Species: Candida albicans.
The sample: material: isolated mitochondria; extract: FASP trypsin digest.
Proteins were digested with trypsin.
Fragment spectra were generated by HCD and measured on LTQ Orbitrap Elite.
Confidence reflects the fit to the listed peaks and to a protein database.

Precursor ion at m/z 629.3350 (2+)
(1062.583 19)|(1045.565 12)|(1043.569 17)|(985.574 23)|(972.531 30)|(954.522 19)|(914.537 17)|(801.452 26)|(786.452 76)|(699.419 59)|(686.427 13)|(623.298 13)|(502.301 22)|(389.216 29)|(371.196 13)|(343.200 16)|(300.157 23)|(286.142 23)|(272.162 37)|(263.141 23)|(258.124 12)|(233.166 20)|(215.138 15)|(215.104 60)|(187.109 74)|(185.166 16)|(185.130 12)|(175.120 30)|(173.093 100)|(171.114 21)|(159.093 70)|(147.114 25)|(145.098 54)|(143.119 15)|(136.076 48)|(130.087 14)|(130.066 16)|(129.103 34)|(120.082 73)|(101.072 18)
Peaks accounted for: 159.093 [immonium W]; 175.120 [y1+]; 187.109 [a2+]; 215.104 [b2+]; 286.142 [b3+]; 699.419 [y6+]; 786.452 [y7+]; 954.522 [y8-H2O+]; 972.531 [y8+]; 1043.569 [y9+]
Call: DVAWSPSNLIR
Match probability: 99%
Mods: none
Molecular formula: C56H88N16O17
Error: +3.3 ppm
Matched intensity: 37%
Bonds covered: 5 of 10
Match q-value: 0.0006
Protein: Protein transport protein SEC13 (SEC13, Q5AEF2)
Species: Candida albicans
Residues the ladder does not order: D1-V2, P6-I10
Probably mixed in: TAVALDAILNQK/2 at m/z 628.87, with 147.114 [y1+]; 173.093 [b2+]; 272.162 [b3+]; 343.200 [b4+]; 389.216 [y3+]; 502.301 [y4+]; 686.427 [y6+]; 801.452 [y7+]; 914.537 [y8+]; 985.574 [y9+]